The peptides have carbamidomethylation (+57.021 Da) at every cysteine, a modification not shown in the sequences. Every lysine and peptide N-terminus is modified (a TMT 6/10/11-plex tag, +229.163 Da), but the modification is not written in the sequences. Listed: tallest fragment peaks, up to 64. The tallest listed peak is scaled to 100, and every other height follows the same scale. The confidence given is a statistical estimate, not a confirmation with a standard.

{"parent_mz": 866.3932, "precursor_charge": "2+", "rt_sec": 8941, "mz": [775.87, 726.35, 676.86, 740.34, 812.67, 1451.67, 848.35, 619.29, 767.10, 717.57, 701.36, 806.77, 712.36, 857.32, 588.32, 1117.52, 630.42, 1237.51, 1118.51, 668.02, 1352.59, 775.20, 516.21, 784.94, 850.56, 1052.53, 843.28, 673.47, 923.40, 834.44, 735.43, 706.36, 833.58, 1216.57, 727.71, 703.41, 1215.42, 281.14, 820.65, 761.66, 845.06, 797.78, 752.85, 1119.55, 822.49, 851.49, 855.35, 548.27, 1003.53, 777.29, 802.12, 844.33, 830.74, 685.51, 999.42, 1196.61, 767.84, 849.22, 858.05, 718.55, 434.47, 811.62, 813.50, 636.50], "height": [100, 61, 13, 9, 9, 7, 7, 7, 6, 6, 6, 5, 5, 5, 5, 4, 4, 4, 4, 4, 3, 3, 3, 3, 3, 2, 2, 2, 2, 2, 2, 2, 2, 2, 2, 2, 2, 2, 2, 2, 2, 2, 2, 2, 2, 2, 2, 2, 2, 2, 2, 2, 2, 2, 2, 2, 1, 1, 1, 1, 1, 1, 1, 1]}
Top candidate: GFNASGCEGQDVVY [highly likely, 90%]
Chemical formula: C71[13C]4H111N18[15N]O26S
Theoretical neutral mass: 1730.7773 Da
Intensity explained: 10%
Bond coverage: 7 of 13
Taxon: Rattus norvegicus
Cleavage: one end was not made by the enzyme
Order not fixed by the main ion series: G1-A4, G6-C7, G9-Q10, V13-Y14
Fragment ions:
619.29 → b4
706.36 → b5
735.43 → a6
857.32 → p-H2O 2+
923.40 → b7
1052.53 → b8
1237.51 → b10
1352.59 → b11
1451.67 → b12

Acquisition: Taxonomy: Rattus norvegicus. Conditions of this sample: strain: Han Wistar (RjHan:WI); time: 12 weeks on diet; diet: CDAA and CSAA animals mixed in one TMT plex. Digestion of the proteins employed trypsin. Acquisition details: instrument Orbitrap Fusion Lumos, fragmentation CID. Fragment m/z values are accurate only to about 0.5.